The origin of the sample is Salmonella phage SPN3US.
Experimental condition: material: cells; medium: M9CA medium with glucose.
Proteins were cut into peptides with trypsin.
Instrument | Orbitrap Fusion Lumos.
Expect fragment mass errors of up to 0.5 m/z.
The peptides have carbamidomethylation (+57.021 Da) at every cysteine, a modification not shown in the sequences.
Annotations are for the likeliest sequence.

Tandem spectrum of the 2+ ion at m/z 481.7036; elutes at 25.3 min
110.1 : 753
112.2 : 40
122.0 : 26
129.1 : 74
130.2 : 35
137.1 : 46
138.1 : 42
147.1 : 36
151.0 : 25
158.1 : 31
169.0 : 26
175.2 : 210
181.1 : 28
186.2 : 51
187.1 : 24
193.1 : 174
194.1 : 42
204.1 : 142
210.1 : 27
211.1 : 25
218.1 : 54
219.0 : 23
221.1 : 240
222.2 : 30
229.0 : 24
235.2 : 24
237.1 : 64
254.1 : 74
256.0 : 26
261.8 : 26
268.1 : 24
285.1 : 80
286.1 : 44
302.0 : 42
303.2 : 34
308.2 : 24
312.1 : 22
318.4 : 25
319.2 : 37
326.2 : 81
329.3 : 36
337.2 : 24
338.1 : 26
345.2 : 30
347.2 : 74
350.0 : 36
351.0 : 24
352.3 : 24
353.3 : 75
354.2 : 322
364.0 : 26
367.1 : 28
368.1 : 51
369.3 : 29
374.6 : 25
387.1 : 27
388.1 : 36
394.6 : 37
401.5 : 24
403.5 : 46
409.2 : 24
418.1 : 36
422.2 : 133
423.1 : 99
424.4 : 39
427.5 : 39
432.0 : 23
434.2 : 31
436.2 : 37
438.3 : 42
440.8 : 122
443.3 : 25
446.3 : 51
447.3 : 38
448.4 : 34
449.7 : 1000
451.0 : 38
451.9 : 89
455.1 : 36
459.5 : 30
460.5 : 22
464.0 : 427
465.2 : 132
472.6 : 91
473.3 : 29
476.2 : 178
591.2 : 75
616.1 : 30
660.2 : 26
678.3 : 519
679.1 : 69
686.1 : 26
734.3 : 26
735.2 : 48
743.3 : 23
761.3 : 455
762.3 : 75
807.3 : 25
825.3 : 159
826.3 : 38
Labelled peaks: [(175.2, "y1 +R"), (347.2, "y3 +TA"), (476.2, "y4 +E"), (591.2, "y5 +D"), (678.3, "y6 +S"), (825.3, "y7 +M[+15.9949]"), (285.1, "b2 +HM[+15.9949]"), (616.1, "b5 +SDE"), (158.1, "y1-NH3"), (807.3, "y7-H2O"), (354.2, "b3-H2O"), (472.6, "parent-H2O(2+)"), (679.1, "y6 iso1"), (826.3, "y7 iso1")]
Putative IDs: {"HM[+15.9949]SDETAR": "99%"}
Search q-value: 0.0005
Neutral mass: 961.393 Da
Order not shown by the fragments: T6-A7